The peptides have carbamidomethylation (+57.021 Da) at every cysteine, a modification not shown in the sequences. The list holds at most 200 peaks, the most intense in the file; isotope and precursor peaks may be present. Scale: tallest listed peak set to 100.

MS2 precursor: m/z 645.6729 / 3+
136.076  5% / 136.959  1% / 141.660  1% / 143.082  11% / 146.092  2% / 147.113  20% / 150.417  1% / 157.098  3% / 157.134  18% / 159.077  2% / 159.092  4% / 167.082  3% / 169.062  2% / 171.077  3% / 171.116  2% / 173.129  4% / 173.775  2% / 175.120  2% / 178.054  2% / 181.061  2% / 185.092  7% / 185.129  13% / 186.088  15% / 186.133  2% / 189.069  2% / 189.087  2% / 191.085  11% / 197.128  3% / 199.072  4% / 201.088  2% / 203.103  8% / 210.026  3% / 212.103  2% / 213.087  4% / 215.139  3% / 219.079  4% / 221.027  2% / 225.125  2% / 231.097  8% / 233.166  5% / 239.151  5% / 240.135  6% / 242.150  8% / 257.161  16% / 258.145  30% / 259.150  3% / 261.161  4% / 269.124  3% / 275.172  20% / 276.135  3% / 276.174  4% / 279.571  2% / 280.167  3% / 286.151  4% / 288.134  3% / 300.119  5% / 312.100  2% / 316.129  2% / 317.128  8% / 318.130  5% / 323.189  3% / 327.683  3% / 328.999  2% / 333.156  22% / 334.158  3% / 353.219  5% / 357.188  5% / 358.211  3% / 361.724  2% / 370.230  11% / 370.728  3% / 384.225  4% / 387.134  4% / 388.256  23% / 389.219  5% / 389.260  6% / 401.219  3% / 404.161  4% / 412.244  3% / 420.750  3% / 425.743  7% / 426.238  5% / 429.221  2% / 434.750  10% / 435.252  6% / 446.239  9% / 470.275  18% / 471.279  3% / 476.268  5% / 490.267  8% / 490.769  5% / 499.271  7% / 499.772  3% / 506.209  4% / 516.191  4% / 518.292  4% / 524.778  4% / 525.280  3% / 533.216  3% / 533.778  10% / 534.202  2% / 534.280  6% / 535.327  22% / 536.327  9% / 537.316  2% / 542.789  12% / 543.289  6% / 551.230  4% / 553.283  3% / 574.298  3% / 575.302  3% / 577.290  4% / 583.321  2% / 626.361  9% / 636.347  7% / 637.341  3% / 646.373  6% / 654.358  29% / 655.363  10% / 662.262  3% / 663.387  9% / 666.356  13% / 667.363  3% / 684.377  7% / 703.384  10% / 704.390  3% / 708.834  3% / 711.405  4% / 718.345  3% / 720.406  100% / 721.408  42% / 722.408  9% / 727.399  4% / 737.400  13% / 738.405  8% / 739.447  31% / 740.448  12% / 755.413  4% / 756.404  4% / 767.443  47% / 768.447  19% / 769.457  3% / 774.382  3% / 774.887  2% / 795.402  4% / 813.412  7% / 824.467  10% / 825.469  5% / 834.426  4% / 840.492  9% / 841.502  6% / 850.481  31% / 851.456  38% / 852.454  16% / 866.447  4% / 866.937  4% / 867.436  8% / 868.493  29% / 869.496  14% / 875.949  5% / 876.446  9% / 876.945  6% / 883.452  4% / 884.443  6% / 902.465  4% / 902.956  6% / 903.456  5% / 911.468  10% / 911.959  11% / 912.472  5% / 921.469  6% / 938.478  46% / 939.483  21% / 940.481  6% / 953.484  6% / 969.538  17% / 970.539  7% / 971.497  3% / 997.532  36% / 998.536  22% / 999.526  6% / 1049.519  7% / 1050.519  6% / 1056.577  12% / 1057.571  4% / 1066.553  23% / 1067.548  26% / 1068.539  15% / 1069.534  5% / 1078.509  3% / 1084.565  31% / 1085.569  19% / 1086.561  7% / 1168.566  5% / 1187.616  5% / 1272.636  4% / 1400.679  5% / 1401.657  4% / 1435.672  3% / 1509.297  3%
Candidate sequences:
* LAERPSLTESMGQFLQK [99%]
PTMs: none; Formula: C84H139N23O27S; Mass error: +1.9 ppm; Matched intensity: 77%; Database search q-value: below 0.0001; From protein: Squalene synthase ERG9 (ERG9, V6RPN0); Location: 201-217; Organism: Gibberella zeae; Neutral mass: 1933.997 Da; Stretches of unproven order: E3-R4, P5-S6
Fragment assignments:
ion	m/z
y1	147.11
int(PS-CO)	157.10
a2	157.13
int(PS-H2O)	167.08
int(PS)	185.09
b2	185.13
int(GQ)	186.09
b2 isotope	186.13
int(MG)	189.07
int(SM-CO)	191.09
int(LT-H2O)	197.13
int(AE)	201.09
int(TE-CO)	203.10
int(TE-H2O)	213.09
int(LT)	215.14
int(SM)	219.08
int(TE)	231.10
int(FL-CO)	233.17
int(LQ)	242.15
y2-H2O	257.16
y2-NH3	258.15
y2-NH3 isotope	259.15
int(FL)	261.16
y2	275.17
int(QF)	276.14
y2 isotope	276.17
int(ER)	286.15
int(TES-H2O)	300.12
int(MGQ)	317.13
int(TES)	318.13
b6^2	327.68
int(GQF)	333.16
int(GQF) isotope	334.16
int(AER)	357.19
b7^2	384.23
y3	388.26
int(QFL)	389.22
y3 isotope	389.26
int(SMGQ)	404.16
b8-H2O^2	425.74
b8-NH3^2	426.24
b8^2	434.75
b8^2 isotope	435.25
int(GQFL)	446.24
b4	470.28
b4 isotope	471.28
b9-H2O^2	490.27
b9-H2O^2 isotope	490.77
b9^2	499.27
b9^2 isotope	499.77
b10-H2O^2	533.78
b10-H2O^2 isotope	534.28
y4	535.33
y4 isotope	536.33
b10^2	542.79
b10^2 isotope	543.29
a6	626.36
b6-H2O	636.35
b6	654.36
b6 isotope	655.36
y5	663.39
y6-NH3	703.38
y6-NH3 isotope	704.39
y6	720.41
y6 isotope	721.41
y6 2nd isotope	722.41
a7	739.45
a7 isotope	740.45
b7	767.44
b7 isotope	768.45
b7 2nd isotope	769.46
b14^2	774.38
b14^2 isotope	774.89
y7-NH3	834.43
a8	840.49
a8 isotope	841.50
b8-H2O	850.48
y7	851.46
y7 isotope	852.45
y15-H2O^2	866.94
y15-NH3^2	867.44
b8	868.49
b8 isotope	869.50
y15^2	875.95
y15^2 isotope	876.45
y15^2 2nd isotope	876.95
y16-H2O^2	902.47
y16-NH3^2	902.96
y16-NH3^2 isotope	903.46
y16^2	911.47
y8	938.48
y8 isotope	939.48
y8 2nd isotope	940.48
a9	969.54
a9 isotope	970.54
b9	997.53
b9 isotope	998.54
y9-H2O	1049.52
y9-H2O isotope	1050.52
a10	1056.58
a10 isotope	1057.57
b10-H2O	1066.55
b10-NH3	1067.55
b10	1084.57
b10 isotope	1085.57
y10	1168.57
b12	1272.64
b13	1400.68

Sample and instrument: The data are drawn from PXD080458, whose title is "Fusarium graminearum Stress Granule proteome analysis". Biological source: Fusarium graminearum. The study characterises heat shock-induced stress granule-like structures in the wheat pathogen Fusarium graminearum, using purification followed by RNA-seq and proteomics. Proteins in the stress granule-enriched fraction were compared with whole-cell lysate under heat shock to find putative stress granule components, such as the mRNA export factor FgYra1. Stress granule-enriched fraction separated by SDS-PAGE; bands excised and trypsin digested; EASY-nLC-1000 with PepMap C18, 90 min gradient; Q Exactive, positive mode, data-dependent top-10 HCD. Conditions of this sample: extract: stress granule-enriched fraction. Enzymatic digestion was performed using trypsin. The mass spectrometer used for acquisition was Q Exactive.